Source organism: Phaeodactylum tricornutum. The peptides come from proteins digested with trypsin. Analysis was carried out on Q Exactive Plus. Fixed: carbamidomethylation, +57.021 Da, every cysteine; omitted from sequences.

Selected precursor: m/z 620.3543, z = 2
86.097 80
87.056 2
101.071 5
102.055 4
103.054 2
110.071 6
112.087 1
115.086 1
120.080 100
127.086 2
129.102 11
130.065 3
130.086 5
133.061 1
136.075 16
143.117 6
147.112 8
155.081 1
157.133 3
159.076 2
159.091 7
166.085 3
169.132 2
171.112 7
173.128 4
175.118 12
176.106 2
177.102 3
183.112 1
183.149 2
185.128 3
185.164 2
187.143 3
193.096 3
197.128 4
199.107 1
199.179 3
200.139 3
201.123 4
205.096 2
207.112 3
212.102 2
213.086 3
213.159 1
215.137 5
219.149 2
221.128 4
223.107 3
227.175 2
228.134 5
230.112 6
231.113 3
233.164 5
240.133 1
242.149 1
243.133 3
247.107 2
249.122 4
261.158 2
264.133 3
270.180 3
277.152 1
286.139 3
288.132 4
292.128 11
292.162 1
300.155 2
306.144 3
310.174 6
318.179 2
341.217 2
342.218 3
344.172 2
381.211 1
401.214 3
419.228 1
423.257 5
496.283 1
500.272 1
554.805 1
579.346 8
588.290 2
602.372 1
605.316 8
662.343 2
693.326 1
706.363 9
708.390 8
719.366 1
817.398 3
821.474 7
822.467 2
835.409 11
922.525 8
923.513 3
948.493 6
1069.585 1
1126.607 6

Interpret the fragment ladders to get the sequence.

At charge 2+, a precursor m/z of 620.3543 gives a neutral mass of 1238.694 Da.

y series | from C-terminus | start H2O + H+ (19.018):
y1 147.112: +128.094 = K
y2 310.174: +163.062 = Y
y3 423.257: +113.083 = L/I
y(n) 579.346: +156.089 = a gap, perhaps R, or G + V
y(n) 708.390: +129.044 = E
y(n) 821.474: +113.084 = L/I
y(n) 922.525: +101.051 = T
y(n) 1069.585: +147.060 = F
y(n) 1126.607: +57.022 = G
Gap from the last y ion to MH+: 113.09 = L/I

b series, reading in from the N-terminus, initial value a proton (1.007):
b2 171.112: +170.105 = a gap, perhaps A + V, or G + L/I
b3 318.179: +147.067 = F
b4 419.228: +101.049 = T

From these steps alone: LGFTLE(156.089 Da)LYK. Any L could be I.

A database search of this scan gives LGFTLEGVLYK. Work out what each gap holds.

Gap 156.089 -> GV (156.090)
Whole peptide: calculated 1238.691 Da, measured 1238.694.

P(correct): 99%
Peak annotations:
* 147.112 = y1
* 310.174 = y2
* 423.257 = y3
* 579.346 = y5
* 708.390 = y6
* 821.474 = y7
* 922.525 = y8
* 1069.585 = y9
* 1126.607 = y10
* 171.112 = b2
* 318.179 = b3
* 419.228 = b4
* 129.102 = y1-H2O
* 130.086 = y1-NH3
* 292.162 = y2-H2O
* 554.805 = y10-H2O(2+)
* 401.214 = b4-H2O
* 143.117 = a2
* 177.102 = int. GF-CO
* 185.164 = int. VL-CO
* 187.143 = int. TL-CO
* 197.128 = int. TL-H2O
* 205.096 = int. GF
* 213.159 = int. VL
* 215.137 = int. TL
* 221.128 = int. FT-CO
* 231.113 = int. FT-H2O
* 243.133 = int. LE
* 249.122 = int. FT
* 270.180 = int. GVL
* 277.152 = int. LY
* 286.139 = int. EGV
* 288.132 = int. GFT-H2O
* 300.155 = int. LEG
* 306.144 = int. GFT
* 86.097 = immonium L/I
* 102.055 = immonium E
* 120.080 = immonium F
* 136.075 = immonium Y
Likely co-fragmented peptide: SGFLETPFWR/2 at m/z 620.31, with y1 175.118, b3 292.128, y4 605.316, y5 706.363, y6 835.409, y7 948.493